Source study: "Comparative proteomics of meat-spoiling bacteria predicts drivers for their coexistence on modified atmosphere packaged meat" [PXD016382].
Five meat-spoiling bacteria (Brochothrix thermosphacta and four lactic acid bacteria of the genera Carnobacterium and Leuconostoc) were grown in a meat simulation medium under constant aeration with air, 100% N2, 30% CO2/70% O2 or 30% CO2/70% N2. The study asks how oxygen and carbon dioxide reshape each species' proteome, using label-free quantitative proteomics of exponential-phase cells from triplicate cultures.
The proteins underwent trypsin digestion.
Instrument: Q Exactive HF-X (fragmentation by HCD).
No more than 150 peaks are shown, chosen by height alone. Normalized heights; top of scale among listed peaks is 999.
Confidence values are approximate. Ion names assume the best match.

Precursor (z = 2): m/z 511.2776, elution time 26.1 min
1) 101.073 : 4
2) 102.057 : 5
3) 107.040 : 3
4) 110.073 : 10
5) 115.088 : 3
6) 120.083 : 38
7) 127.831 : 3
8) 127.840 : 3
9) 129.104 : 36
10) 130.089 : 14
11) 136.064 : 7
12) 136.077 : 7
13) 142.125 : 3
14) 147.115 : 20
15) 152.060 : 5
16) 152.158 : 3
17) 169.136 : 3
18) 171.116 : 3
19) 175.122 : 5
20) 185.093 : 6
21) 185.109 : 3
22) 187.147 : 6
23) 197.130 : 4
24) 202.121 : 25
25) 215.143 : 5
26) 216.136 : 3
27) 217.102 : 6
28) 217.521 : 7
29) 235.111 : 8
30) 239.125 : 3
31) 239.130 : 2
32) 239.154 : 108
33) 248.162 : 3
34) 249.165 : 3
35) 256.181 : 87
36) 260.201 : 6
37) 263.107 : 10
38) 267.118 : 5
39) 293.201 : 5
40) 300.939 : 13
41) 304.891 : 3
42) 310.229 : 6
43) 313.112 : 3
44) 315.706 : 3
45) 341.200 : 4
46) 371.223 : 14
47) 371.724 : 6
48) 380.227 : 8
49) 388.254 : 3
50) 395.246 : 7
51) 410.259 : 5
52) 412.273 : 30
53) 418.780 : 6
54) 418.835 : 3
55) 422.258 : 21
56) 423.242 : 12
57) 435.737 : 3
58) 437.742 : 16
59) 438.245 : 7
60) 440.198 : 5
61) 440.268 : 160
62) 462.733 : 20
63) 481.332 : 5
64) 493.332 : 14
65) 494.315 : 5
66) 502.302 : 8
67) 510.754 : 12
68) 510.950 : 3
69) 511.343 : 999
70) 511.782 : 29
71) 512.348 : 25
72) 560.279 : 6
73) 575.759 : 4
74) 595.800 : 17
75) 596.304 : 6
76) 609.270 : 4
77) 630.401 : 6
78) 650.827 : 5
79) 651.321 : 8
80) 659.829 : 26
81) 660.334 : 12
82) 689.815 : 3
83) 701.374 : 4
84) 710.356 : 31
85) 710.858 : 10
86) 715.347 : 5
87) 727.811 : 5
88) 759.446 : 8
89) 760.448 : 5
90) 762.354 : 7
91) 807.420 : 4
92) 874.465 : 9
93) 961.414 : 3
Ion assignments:
- 120.083: immonium F
- 129.104: y1-H2O
- 147.115: y1
- 437.742: y7++
- 371.223: y6-H2O++
- 130.089: y1-NH3
- 263.107: b2
- 759.446: y6
- 235.111: a2
- 380.227: y6++
- 502.302: y4
- 438.245: y7++ iso1
- 762.354: b6
- 371.724: y6-H2O++ iso1
- 630.401: y5
- 260.201: y2
- 102.057: immonium E
- 760.448: y6 iso1
- 101.073: immonium Q
- 315.706: y5++
Possible peptides:
* FDEKNQLK	high, 99%
Chemical formula: C45H72N12O15
Theoretical neutral mass: 1020.5240 Da
Bonds covered: 6 of 7
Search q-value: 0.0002
Protein match: ATP-dependent Clp protease ATP-binding subunit ClpX (clpX, A0A1D2K6L5)
Location: 4-11
Protein's organism: Brochothrix thermosphacta
Observed mass: 1020.541 Da
Order not shown by the fragments: N5-Q6